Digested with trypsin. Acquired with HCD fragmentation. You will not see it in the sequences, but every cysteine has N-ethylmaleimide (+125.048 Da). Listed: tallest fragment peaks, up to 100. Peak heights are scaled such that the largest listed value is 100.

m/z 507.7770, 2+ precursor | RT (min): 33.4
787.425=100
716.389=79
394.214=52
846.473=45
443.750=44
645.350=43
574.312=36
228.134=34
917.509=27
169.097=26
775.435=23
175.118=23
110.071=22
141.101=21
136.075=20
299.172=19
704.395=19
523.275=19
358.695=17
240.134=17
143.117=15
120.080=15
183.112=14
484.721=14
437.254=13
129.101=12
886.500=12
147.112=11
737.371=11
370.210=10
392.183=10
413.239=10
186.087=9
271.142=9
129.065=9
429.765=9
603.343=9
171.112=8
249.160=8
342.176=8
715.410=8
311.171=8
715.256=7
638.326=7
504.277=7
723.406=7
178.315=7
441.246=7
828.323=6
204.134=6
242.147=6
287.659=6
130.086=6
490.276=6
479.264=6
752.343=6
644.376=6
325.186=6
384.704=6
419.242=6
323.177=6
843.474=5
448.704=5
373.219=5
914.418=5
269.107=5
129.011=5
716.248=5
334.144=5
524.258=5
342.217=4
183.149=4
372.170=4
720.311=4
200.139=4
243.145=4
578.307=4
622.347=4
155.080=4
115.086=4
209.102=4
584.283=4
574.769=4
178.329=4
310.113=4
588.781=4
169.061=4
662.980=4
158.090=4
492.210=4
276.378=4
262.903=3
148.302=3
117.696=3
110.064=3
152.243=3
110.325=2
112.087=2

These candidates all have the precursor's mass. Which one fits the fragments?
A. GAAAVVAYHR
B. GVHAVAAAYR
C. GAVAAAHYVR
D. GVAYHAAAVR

C fits best.

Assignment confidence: near certain
Annotation:
imm. H 110.071
imm. R-NH3 112.087
b2 129.065
imm. Y 136.075
internal AV-CO 143.117
y1-NH3 158.090
internal AV 171.112
y1 175.118
a3 200.139
internal AH 209.102
b3 228.134
b4 299.172
y5++ 323.177
a5 342.217
y6++ 358.695
b5 370.210
internal AHY 372.170
y7++ 394.214
y3-H2O 419.242
y3 437.254
b6 441.246
y8++ 443.750
y9++ 479.264
y4 574.312
b7 578.307
y5 645.350
y6 716.389
y7 787.425
y8 886.500